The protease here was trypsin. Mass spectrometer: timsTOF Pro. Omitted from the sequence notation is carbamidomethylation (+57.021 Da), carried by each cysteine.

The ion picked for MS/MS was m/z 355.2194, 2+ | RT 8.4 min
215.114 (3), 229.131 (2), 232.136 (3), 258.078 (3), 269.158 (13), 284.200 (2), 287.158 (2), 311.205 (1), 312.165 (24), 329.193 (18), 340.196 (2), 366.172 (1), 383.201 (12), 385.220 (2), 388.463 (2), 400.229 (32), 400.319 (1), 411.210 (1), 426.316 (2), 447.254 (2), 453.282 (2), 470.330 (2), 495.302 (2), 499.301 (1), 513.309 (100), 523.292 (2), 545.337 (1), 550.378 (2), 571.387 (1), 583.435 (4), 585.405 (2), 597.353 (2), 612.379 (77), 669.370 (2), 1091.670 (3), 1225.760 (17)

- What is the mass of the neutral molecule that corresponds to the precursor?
  (m/z − 1.00728) × 2 = 708.424 Da.

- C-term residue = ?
  Arginine, symbol R.

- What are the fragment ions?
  {"513.309": "y5", "612.379": "y6", "400.229": "y4", "312.165": "y3-NH3", "329.193": "y3", "383.201": "y4-NH3", "215.114": "y2-NH3", "232.136": "y2"}

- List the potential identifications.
  1. PVIAPGR (confidence 0.99)

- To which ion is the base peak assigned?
  The m/z 513.309 peak is y5, meaning the last 5 residues (IAPGR), charge 1+.

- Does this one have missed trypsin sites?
  No missed sites.

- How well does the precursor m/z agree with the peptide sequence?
  Since the calculated m/z is 355.2214, the error works out to -5.6 ppm.

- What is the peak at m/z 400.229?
  Assignment for m/z 400.229: y4, i.e. the last 4 residues (APGR), charge 1+.